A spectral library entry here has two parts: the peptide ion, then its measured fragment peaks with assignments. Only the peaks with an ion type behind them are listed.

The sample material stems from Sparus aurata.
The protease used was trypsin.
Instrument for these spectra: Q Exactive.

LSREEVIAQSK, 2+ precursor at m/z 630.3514
101.071 ... 0.39 Imm-Q; 102.055 ... 0.09 Imm-E; 129.102 ... 0.95 y1-H2O;
130.086 ... 0.36 y1-NH3; 147.113 ... 0.61 y1; 198.087 ... 0.06 internal QS-H2O;
200.103 ... 0.16 internal AQ; 201.123 ... 0.08 b2; 216.098 ... 0.10 internal QS;
216.134 ... 0.31 y2-H2O; 234.145 ... 1.00 y2; 287.135 ... 0.07 internal AQS;
344.192 ... 0.18 y3-H2O; 345.177 ... 0.22 y3-NH3; 357.225 ... 0.10 b3;
362.203 ... 0.21 y3; 416.213 ... 0.07 y4-NH3; 433.240 ... 0.45 y4;
546.329 ... 0.07 y5; 587.316 ... 0.09 a5; 615.308 ... 0.31 b5;
621.345 ... 0.19 p-H2O^2; 697.348 ... 0.06 b6-NH3; 714.377 ... 0.65 b6;
799.467 ... 0.24 a7; 827.463 ... 0.57 b7; 870.501 ... 0.19 a8;
898.497 ... 0.61 b8; 903.479 ... 0.06 y8; 998.560 ... 0.15 a9;
1026.556 ... 0.39 b9; 1027.560 ... 0.40 b9+i; 1085.589 ... 0.08 a10;
1113.587 ... 0.12 b10; 1114.587 ... 0.13 b10+i
Est. probability: 0.99

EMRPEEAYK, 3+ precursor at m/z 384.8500
84.045 ... 0.36 Imm-E-H2O; 84.081 ... 0.34 Imm-K-NH3; 102.055 ... 0.28 a1;
112.087 ... 0.11 Imm-R-NH3; 129.103 ... 0.34 y1-H2O; 130.087 ... 0.30 y1-NH3;
136.076 ... 0.54 Imm-Y; 147.113 ... 0.44 y1; 199.108 ... 0.04 internal PE-CO;
200.094 ... 0.05 b3-H2O^2; 201.087 ... 0.03 internal EA; 226.166 ... 0.02 internal RP-CO;
227.103 ... 0.05 internal PE; 243.080 ... 0.03 b2-H2O; 254.161 ... 0.14 internal RP;
292.166 ... 0.04 y2-H2O; 310.176 ... 0.23 y2; 359.673 ... 0.03 y6-H2O^2;
381.213 ... 0.15 y3; 383.204 ... 0.03 internal RPE; 399.181 ... 1.00 b3-H2O;
446.730 ... 0.05 y7^2; 492.245 ... 0.08 y4-H2O; 496.233 ... 0.04 b4-H2O;
510.256 ... 0.08 y4; 512.250 ... 0.05 y8^2; 621.289 ... 0.11 y5-H2O;
625.276 ... 0.16 b5-H2O; 639.301 ... 0.02 y5; 643.289 ... 0.02 b5;
754.318 ... 0.04 b6-H2O
Est. probability: 0.99

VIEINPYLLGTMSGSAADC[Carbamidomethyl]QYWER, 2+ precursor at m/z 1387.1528
212.102 ... 0.04 internal NP; 213.159 ... 0.32 b2; 225.123 ... 0.09 internal IE-H2O;
228.134 ... 0.05 internal IN; 233.128 ... 0.09 internal PY-CO; 243.133 ... 0.09 internal IE;
261.122 ... 0.17 internal PY; 304.161 ... 0.05 y2; 339.165 ... 0.07 internal EIN-H2O;
342.201 ... 0.45 b3; 357.176 ... 0.12 internal EIN; 374.207 ... 0.24 internal PYL;
375.166 ... 0.12 internal NPY; 455.285 ... 0.10 b4; 487.291 ... 0.09 internal PYLL;
488.249 ... 0.11 internal INPY; 490.240 ... 0.15 y3; 552.300 ... 0.05 b5-NH3;
569.328 ... 0.10 b5; 653.302 ... 0.10 y4; 666.379 ... 0.05 b6;
812.417 ... 0.07 b7-NH3; 829.440 ... 0.14 b7; 925.501 ... 0.05 b8-NH3;
941.390 ... 0.44 y6; 942.526 ... 0.13 b8; 1056.416 ... 0.16 y7;
1127.452 ... 0.12 y8; 1198.485 ... 0.10 y9; 1285.521 ... 0.12 y10;
1342.541 ... 0.25 y11; 1429.573 ... 0.43 y12; 1560.615 ... 0.31 y13;
1661.665 ... 0.24 y14; 1700.670 ... 0.11 y15-H2O; 1718.683 ... 1.00 y15;
1813.757 ... 0.06 y16-H2O; 1831.764 ... 0.50 y16; 1944.853 ... 0.13 y17;
2107.906 ... 0.04 y18; 2204.972 ... 0.33 y19; 2319.012 ... 0.07 y20
Est. probability: 0.99